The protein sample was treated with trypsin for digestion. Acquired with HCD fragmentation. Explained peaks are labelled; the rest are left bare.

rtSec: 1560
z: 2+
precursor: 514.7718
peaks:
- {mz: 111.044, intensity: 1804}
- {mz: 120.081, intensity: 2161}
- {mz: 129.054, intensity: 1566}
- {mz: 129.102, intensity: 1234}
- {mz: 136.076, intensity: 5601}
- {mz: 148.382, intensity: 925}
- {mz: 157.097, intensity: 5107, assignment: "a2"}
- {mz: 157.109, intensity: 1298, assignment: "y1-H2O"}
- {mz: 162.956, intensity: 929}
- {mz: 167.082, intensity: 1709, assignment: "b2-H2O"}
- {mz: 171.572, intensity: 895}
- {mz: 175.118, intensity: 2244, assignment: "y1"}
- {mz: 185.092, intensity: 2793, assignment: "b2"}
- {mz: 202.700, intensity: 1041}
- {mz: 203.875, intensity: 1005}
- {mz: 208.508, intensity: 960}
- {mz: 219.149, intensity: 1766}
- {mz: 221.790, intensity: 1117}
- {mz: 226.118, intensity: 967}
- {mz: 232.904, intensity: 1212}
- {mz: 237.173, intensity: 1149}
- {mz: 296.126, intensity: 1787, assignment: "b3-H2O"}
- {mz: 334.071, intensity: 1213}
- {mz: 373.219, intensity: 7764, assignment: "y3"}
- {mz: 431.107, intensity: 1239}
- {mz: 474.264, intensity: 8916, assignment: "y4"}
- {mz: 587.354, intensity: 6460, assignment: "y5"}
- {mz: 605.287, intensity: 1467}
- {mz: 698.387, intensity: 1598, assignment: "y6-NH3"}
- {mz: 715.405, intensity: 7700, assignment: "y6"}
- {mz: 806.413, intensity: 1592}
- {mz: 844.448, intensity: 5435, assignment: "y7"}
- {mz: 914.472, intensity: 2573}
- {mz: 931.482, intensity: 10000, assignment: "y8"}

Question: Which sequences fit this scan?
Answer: PSEQLTPTR - 99%